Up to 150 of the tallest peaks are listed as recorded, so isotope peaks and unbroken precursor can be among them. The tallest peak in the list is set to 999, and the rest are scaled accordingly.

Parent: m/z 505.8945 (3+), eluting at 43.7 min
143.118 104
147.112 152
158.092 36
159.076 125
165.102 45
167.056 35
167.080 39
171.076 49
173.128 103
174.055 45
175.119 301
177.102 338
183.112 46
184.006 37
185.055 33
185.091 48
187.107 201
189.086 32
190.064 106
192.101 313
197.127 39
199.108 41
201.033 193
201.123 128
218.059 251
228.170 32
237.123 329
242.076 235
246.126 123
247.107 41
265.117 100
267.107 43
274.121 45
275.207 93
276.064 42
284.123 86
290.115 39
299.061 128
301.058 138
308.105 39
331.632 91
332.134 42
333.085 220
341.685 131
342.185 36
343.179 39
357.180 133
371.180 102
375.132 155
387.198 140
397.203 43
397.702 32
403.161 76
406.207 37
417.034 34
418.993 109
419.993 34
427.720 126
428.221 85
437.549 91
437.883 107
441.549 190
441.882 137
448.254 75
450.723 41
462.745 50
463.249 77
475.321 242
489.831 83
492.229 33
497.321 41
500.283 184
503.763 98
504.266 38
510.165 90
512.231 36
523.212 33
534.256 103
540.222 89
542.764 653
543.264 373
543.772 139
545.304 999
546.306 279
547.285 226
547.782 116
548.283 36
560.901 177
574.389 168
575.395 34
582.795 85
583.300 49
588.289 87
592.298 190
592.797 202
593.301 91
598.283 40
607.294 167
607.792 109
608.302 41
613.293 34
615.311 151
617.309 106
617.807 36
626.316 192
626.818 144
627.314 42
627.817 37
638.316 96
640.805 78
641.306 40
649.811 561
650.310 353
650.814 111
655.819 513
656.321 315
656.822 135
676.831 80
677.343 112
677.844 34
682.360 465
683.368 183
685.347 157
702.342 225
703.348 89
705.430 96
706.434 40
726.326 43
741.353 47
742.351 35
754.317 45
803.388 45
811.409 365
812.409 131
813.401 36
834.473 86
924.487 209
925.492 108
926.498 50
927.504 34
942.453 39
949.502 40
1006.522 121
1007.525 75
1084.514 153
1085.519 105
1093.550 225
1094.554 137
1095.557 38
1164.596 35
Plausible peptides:
1. GC(+57.02)DVC(+57.02)LEHPSVSR 0.99
Calculated mass: 1514.6606 Da; Precursor mass error: +0.7 ppm; Intensity explained: 40%; Protein: Kanadaptin (SLC4A1AP, Q9BWU0); Organism: Homo sapiens; Order taken from the database: G1-C2, S10-S12
Peak annotations:
158.09: y1-17
175.12: y1
190.06: a2
218.06: b2
333.09: b3
341.69: y6^2
342.19: y6^2 13C
375.13: int. C(+57.02)DV
397.20: y7-18^2
397.70: y7-18^2 13C
403.16: int. C(+57.02)LE
406.21: y7^2
448.25: y4
462.75: y8^2
534.26: y9-17^2
540.22: int. C(+57.02)LEH
542.76: y9^2
543.26: y9^2 13C
545.30: y5
546.31: y5 13C
592.30: y10^2
592.80: y10^2 13C
593.30: y10^2 13C2
640.81: y11-18^2
641.31: y11-18^2 13C
649.81: y11^2
650.31: y11^2 13C
650.81: y11^2 13C2
682.36: y6
683.37: y6 13C
811.41: y7
812.41: y7 13C
924.49: y8
925.49: y8 13C
926.50: y8 13C2
927.50: y8 13C3
1084.51: y9
1085.52: y9 13C

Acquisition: The sample under study is from Homo sapiens. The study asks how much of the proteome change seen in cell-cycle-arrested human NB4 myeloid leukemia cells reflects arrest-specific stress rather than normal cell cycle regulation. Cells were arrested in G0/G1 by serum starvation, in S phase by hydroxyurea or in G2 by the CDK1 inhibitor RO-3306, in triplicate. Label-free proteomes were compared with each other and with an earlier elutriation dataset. Experimental condition: strain: NB4; material: cells; medium: RPMI-1640; method: label-free nanoLC-MS/MS, Q Exactive, Top10 HCD. Acquired with HCD fragmentation.